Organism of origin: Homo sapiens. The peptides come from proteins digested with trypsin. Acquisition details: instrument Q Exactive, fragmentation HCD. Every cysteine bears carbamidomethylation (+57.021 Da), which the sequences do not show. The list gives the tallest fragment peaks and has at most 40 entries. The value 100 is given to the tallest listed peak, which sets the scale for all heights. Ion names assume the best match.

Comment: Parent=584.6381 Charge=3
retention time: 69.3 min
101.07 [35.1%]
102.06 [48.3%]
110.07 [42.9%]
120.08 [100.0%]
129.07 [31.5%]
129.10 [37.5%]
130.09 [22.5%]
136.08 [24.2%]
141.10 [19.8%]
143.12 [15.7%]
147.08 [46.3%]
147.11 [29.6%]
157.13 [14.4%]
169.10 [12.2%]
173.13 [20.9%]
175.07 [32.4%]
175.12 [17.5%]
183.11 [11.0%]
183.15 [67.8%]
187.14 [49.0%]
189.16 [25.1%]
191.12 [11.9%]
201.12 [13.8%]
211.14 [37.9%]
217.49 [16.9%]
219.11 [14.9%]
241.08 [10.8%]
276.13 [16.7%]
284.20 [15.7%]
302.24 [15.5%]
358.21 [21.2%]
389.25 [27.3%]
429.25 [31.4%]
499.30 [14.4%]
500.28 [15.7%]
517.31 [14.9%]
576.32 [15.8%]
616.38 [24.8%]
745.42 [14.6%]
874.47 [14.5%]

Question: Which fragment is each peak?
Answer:
147.11 y1 +K
389.25 y2 +K[+114.0429]
517.31 y3 +Q
616.38 y4 +V
745.42 y5 +E
874.47 y6 +E
175.07 b2 +SS
129.10 y1-H2O
130.09 y1-NH3
499.30 y3-H2O
500.28 y3-NH3
147.08 a2
358.21 internal PIF
429.25 internal PIFA
576.32 internal PIFAF
101.07 immonium Q
102.06 immonium E
120.08 immonium F

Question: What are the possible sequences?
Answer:
* SSPIFAFQEEVQK[+114.0429]K (0.99)